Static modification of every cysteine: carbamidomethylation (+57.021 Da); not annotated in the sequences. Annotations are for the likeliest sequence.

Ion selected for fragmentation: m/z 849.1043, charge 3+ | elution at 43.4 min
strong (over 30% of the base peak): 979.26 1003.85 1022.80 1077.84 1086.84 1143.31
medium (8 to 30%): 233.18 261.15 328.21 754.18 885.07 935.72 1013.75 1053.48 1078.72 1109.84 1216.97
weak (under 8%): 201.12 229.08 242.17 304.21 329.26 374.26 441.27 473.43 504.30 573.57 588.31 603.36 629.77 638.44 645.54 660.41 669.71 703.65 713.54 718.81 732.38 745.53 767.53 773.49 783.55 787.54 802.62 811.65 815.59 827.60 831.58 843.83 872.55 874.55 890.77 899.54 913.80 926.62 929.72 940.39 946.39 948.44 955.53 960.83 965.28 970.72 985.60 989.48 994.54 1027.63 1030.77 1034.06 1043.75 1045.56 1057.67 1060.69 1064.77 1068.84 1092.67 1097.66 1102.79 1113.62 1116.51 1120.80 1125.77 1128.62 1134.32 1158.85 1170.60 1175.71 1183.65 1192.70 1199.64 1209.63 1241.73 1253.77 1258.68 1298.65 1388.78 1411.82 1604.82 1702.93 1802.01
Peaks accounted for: y20++ = 1022.80 | y22++ = 1143.31 | y21++ = 1086.84 | y19++ = 979.26 | y15++ = 754.18 | b2 = 261.15 | y18++ = 935.72 | y17++ = 885.07 | a2 = 233.18 | y4-H2O = 328.21 | y23++ = 1216.97 | y20-H2O++ = 1013.75 | y10 = 874.55 | y8 = 660.41 | y11 = 989.48 | y6 = 504.30 | y14++ = 703.65 | y9 = 773.49 | y12++ = 573.57 | b3 = 374.26 | y13++ = 629.77 | y7 = 603.36 | y13 = 1258.68
Likeliest peptide: LFLQSSTFDTFLRDTLGVGTGGGR (firm, 99%)
Formula: C113H177N31O36 | Precursor error: -2.4 ppm | Matched intensity: 53% | Bond coverage: 17 of 23 | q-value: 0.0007 | Neutral mass: 2544.291 Da | Residues whose order the peaks leave open: F8-D9, G19-R24

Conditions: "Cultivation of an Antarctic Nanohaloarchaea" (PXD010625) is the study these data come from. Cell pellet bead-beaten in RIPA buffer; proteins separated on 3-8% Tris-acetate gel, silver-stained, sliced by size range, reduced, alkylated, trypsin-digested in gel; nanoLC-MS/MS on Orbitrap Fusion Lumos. Sample conditions: run type: fraction series; organism: Candidatus Nanohaloarchaeum antarcticus with Halorubrum lacusprofundi (enrichment co-culture); material: cells (whole cell protein extract); extract: SDS-PAGE gel slice, in-gel trypsin digest; fraction: gel slice below 52 kDa. Digestion enzyme: trypsin. What were the spectra measured on? Orbitrap Fusion Lumos. Fragments were measured at unit resolution, so match them within 0.5 m/z.